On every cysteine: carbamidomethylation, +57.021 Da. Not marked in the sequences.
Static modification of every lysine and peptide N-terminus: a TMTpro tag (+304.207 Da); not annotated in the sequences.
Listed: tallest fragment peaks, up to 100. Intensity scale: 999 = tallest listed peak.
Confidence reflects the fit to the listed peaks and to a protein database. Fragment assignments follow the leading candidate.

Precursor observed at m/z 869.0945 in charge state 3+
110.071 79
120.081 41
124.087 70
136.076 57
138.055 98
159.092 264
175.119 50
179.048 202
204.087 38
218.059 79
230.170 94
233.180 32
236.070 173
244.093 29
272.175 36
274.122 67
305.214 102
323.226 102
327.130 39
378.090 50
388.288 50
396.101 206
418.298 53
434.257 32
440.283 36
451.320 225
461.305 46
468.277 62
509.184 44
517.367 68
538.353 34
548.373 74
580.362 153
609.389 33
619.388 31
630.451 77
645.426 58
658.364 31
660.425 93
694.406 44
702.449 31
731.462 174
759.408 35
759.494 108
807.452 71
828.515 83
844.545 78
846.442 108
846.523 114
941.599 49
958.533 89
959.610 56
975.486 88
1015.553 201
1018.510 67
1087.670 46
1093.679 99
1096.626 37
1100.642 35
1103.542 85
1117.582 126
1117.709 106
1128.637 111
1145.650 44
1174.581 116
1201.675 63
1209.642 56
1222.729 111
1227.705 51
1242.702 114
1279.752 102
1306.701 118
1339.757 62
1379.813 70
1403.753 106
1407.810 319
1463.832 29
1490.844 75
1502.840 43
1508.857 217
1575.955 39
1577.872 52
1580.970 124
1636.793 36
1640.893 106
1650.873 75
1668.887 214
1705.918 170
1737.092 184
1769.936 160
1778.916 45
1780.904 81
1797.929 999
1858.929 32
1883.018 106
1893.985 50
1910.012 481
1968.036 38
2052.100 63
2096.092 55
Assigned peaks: y1 = 179.048; y2 = 236.070; y3 = 396.101; y4 = 509.184; b4 = 1093.679; b5 = 1222.729; b6 = 1279.752; b7 = 1407.810; b8 = 1508.857; b9 = 1668.887; b10 = 1797.929; y2-H2O = 218.059; y3-H2O = 378.090; b8-H2O = 1490.844; b9-H2O = 1650.873; b10-NH3 = 1780.904; b11-NH3 = 1893.985; a7 = 1379.813; a9 = 1640.893; a10 = 1769.936; immonium W = 159.092; whole tag = 305.214
Putative peptide: KLENEGQTCELWLCGC
Confidence: high
Not ruled out: LKENEGQTCELWLCGC [very low]
Precursor mass error: -0.6 ppm; Cleavages seen: 11 of 15; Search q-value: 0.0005; Protein match: Ganglioside-induced differentiation-associated protein 1-like 1 (Gdap1l1, B4F774); Neutral mass: 2604.262 Da; Stretches of unproven order: K1-N4, L11-W12

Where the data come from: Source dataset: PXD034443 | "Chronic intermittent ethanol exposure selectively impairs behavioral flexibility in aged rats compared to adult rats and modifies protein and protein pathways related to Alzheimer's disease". The sample derives from Rattus norvegicus. Recorded for this sample: material: hippocampus; time: young adult (8 weeks old at start); tmt mix: ethanol gavage and water gavage rats; fraction: 24. The proteins underwent trypsin digestion. MS instrument: Q Exactive HF.